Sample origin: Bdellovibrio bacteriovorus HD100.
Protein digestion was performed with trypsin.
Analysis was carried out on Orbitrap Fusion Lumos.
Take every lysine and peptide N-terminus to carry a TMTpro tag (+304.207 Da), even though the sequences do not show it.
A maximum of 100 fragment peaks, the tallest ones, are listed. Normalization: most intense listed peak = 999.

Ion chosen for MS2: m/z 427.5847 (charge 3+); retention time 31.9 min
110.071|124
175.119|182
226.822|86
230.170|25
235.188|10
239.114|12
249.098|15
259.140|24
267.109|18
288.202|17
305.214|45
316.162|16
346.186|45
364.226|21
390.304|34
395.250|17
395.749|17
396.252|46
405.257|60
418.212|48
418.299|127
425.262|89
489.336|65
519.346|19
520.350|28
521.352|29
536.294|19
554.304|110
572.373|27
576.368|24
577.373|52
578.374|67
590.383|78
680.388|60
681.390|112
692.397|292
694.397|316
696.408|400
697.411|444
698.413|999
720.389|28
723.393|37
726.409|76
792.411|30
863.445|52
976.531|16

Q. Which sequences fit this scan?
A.
#1 LATHEHLR (near certain, 99%)

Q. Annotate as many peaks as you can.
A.
110.071  Imm-H
175.119  y1
288.202  y2
305.214  tag ion
346.186  y5²⁺
364.226  b4²⁺
390.304  a1
418.299  b1
425.262  y3
489.336  b2
536.294  y4-H2O
554.304  y4
572.373  b3-H2O
590.383  b3
792.411  y6
863.445  y7

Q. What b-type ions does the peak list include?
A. b1, b2, b3 and b4.

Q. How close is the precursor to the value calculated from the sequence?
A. Expected m/z 427.5847; deviation +0.1 ppm.

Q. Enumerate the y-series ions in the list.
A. y1, y2, y3, y4, y5, y6 and y7.